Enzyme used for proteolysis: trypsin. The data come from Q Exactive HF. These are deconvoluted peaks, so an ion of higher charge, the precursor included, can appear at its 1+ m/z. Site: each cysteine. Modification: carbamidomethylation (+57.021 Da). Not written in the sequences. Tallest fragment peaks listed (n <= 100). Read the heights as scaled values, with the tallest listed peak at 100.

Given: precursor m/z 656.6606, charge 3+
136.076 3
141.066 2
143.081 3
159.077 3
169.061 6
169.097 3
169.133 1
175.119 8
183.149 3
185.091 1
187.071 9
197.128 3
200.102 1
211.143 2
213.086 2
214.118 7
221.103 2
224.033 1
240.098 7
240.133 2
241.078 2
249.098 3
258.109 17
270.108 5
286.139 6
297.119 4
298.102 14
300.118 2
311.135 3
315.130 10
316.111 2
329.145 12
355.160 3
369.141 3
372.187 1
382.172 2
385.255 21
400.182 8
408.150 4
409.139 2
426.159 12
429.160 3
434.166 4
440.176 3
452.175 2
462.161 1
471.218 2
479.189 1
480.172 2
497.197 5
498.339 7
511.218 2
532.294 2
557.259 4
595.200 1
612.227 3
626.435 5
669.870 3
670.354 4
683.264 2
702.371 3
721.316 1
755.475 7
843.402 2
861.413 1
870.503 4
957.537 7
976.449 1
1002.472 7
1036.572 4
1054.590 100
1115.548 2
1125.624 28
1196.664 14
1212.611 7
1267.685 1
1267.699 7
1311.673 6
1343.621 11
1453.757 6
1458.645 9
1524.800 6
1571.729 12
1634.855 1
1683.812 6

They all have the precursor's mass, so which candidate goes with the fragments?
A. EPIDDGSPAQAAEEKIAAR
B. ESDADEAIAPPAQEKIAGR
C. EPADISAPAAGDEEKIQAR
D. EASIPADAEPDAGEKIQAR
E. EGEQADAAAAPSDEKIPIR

Best fit: E

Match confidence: secure
What each peak is: y(1) 175.119; y(3) 385.255; y(4) 498.339; y(5) 626.435; y(6) 755.475; y(7) 870.503; y(8) 957.537; y(9) 1054.590; y(10) 1125.624; y(11) 1196.664; y(12) 1267.699; y(13)++ 669.870; y(14) 1453.757; y(15) 1524.800; b(2) 187.071; b(3) 316.111; y(9)-H2O 1036.572; y(16)-H2O 1634.855; b(2)-H2O 169.061; b(3)-H2O 298.102; b(4)-H2O 426.159; b(5)-H2O 497.197; b(6)-H2O 612.227; b(7)-H2O 683.264; a(2) 159.077; internal AA 143.081; internal AP 169.097; internal IP-CO 183.149; internal PS 185.091; internal QA 200.102; internal IP 211.143; internal AAA 214.118; internal EQ-H2O 240.098; internal AAP 240.133; internal EQ 258.109; internal GEQ-H2O 297.119; internal PSD 300.118; internal EQA-H2O 311.135; internal GEQ 315.130; internal EQA 329.145; internal PSDE 429.160; internal PSDEK 557.259